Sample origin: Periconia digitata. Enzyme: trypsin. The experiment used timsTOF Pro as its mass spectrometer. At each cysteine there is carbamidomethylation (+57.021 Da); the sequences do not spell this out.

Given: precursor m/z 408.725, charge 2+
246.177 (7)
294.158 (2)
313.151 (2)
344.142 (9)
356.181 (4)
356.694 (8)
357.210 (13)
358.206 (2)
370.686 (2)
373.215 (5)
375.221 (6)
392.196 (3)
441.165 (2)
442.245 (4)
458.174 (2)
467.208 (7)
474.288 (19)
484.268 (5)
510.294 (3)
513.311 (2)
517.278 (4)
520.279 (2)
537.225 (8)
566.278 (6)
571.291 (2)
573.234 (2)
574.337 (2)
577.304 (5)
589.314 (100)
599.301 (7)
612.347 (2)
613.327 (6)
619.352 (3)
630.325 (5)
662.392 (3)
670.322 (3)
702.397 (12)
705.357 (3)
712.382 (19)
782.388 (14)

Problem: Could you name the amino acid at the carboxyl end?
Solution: Lysine, i.e. K.

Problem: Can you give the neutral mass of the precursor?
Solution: 815.435 Da, i.e. (m/z − 1.00728) × 2.

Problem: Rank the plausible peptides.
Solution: NIDVEVK - confident

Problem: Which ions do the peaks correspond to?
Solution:
| m/z | ion |
|---|---|
| 246.177 | y2 |
| 344.142 | int. DVE |
| 357.210 | y3-H2O |
| 375.221 | y3 |
| 474.288 | y4 |
| 589.314 | y5 |
| 702.397 | y6 |

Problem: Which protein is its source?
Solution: AAA+ ATPase domain-containing protein (PDIGIT_LOCUS6185, A0A9W4UD28), residues 793 to 799.

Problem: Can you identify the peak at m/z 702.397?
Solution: For m/z 702.397, the assignment is y6: the last 6 residues (IDVEVK), charge 1+.

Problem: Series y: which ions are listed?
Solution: y2, y3, y4, y5 and y6.

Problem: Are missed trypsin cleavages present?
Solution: None.